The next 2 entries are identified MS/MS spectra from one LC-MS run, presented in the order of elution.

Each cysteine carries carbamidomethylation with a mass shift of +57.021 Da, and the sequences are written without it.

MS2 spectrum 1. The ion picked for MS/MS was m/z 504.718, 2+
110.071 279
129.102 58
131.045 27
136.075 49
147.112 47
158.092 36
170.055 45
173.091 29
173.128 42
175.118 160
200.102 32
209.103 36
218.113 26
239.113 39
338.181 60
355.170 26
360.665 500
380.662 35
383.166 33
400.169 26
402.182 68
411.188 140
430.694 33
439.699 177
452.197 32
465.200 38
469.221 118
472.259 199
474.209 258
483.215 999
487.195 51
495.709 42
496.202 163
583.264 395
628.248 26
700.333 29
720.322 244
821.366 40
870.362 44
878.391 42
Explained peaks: y(1) +R (175.118); y(2) +Y (338.181); y(3) +M (469.221); y(4) +N (583.264); y(5) +H (720.322); y(5)²⁺ (360.665); y(6) +T (821.366); y(6)²⁺ (411.188); y(7) +G (878.391); y(7)²⁺ (439.699); b(1) +[Carbamyl]-S (131.045); y(1)-NH3 (158.092); y(3)-NH3 (452.197); y(6)-H2O²⁺ (402.182); y(7)-H2O²⁺ (430.694); b(2)-H2O (170.055); p-H2O²⁺ (495.709); p-NH3²⁺ (496.202); int(TH) (239.113); immonium H (110.071); immonium Y (136.075)
Shortlist:
1. [Carbamyl]-SGTHNMYR (99%)

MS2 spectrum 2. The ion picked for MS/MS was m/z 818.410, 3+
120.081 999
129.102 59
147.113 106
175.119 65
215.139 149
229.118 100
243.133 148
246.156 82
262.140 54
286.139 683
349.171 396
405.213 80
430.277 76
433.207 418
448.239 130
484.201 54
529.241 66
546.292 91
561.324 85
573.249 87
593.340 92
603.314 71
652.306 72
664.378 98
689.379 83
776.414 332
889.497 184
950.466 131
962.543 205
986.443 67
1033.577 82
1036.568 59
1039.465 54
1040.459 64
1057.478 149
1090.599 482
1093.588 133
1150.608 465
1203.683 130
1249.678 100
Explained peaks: y(1) +K (147.113); y(2) +D (262.140); y(3) +S (349.171); y(4) +V (448.239); y(5) +L (561.324); y(6) +Q (689.379); y(7) +S (776.414); y(8) +L (889.497); y(9) +F (1036.568); y(10) +G (1093.588); y(11) +G (1150.608); y(12) +V (1249.678); b(2) +EI (243.133); b(10) (986.443); b(11) +A (1057.478); y(1)-H2O (129.102); b(11)-H2O (1039.465); b(11)-NH3 (1040.459); a(2) (215.139); int(ID) (229.118); int(GFLS) (405.213); int(DAFV) (433.207); immonium F (120.081)
Shortlist:
1. EIIDTNGAGDAFVGGFLSQLVSDK (99%)

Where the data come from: Taxonomy: Homo sapiens. For digestion, trypsin was used. Fragmentation technique: HCD.